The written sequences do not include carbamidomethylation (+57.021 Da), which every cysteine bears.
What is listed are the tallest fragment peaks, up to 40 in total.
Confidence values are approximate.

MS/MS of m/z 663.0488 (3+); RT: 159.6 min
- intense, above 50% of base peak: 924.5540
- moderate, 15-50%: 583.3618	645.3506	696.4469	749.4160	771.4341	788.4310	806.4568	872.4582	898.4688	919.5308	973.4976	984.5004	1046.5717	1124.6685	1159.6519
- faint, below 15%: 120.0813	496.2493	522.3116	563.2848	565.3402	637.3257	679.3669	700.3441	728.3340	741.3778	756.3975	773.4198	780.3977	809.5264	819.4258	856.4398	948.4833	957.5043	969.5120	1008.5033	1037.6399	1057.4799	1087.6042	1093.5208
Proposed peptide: LALASSESPLVLGSPPALHK
Confidence: 90%
Runners-up: none found
Theoretical neutral mass: 1986.1150 Da | Precursor error: +4.8 ppm | Explained intensity: 20% | Backbone bonds with an ion: 6 of 19 | From protein: Putative vacuolar protein sorting 16 (BN1205_011820, V4Z7C1) | Observed mass: 1986.125 Da
Assignments:
| m/z | ion |
|---|---|
| 565.3402 | y5+ |
| 749.4160 | y7+ |
| 806.4568 | y8+ |
| 919.5308 | y9+ |
| 856.4398 | b9+ |
| 969.5120 | b10+ |
| 788.4310 | y8-H2O+ |
| 741.3778 | b8-H2O+ |

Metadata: Species in the dataset: Homo sapiens and Toxoplasma gondii RH. Sample conditions: strain: RH AP2XII-1 mAID / AP2XI-2 mAID; material: infected human foreskin fibroblast cells; genotype: AP2XII-1 and AP2XI-2 conditional double knockdown (auxin-inducible degron); treatment: indole-3-acetic acid (AP2 depletion); time: 48 h; medium: DMEM with 10% fetal bovine serum. The proteins had been digested by trypsin. MS used: Q Exactive HF.